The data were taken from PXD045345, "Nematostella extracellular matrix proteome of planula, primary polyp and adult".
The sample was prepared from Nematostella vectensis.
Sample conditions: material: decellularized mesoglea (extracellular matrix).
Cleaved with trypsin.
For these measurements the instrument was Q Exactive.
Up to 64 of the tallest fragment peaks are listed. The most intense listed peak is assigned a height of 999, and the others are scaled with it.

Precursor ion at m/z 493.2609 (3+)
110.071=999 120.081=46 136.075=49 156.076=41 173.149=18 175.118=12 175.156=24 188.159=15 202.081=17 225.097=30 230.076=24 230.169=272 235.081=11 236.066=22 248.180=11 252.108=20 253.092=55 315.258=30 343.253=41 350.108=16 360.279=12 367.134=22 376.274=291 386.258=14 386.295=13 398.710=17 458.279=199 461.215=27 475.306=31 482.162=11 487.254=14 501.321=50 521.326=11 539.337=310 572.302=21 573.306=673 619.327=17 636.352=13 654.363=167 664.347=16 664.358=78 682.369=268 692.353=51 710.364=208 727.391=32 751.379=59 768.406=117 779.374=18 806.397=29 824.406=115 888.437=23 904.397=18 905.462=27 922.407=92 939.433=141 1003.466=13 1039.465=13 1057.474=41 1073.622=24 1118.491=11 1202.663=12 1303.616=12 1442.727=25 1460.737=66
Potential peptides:
#1 [TMT6plex]-IDDHNDYK[TMT6plex] 99%
Modifications: a TMT 6/10/11-plex tag on the N-terminus and a TMT 6/10/11-plex tag on K8 | Molecular formula: C59[13C]8H102N14[15N]2O21 | Monoisotopic mass: 1476.7615 Da | Mass error: -0.4 ppm | Bond coverage: 7 of 7 | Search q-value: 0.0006 | Protein: DOMON domain-containing protein (NEMVEDRAFT_v1g79900, A7RFN8) | Taxon: Nematostella vectensis | Measured neutral mass: 1476.761 Da
Ion assignments:
110.071=999(immonium H) 120.081=46(?) 136.075=49(immonium Y) 156.076=41(?) 173.149=18(?) 175.118=12(?) 175.156=24(?) 188.159=15(?) 202.081=17(int ND-CO) 225.097=30(int DH-CO) 230.076=24(int ND) 230.169=272(whole tag) 235.081=11(?) 236.066=22(?) 248.180=11(?) 252.108=20(int HN) 253.092=55(int DH) 315.258=30(a1+) 343.253=41(b1+) 350.108=16(?) 360.279=12(?) 367.134=22(int DHN) 376.274=291(y1+) 386.258=14(?) 386.295=13(?) 398.710=17(?) 458.279=199(b2+) 461.215=27(b6-H2O++) 475.306=31(?) 482.162=11(int DDHN) 487.254=14(precursor-H2O+++) 501.321=50(?) 521.326=11(y2-H2O+) 539.337=310(y2+) 572.302=21(?) 573.306=673(b3+) 619.327=17(?) 636.352=13(y3-H2O+) 654.363=167(y3+) 664.347=16(?) 664.358=78(?) 682.369=268(a4+) 692.353=51(b4-H2O+) 710.364=208(b4+) 727.391=32(?) 751.379=59(y4-NH3+) 768.406=117(y4+) 779.374=18(?) 806.397=29(b5-H2O+) 824.406=115(b5+) 888.437=23(y5-NH3+) 904.397=18(?) 905.462=27(y5+) 922.407=92(b6-NH3+) 939.433=141(b6+) 1003.466=13(y6-NH3+) 1039.465=13(?) 1057.474=41(?) 1073.622=24(?) 1118.491=11(y7-NH3+) 1202.663=12(?) 1303.616=12(?) 1442.727=25(?) 1460.737=66(?)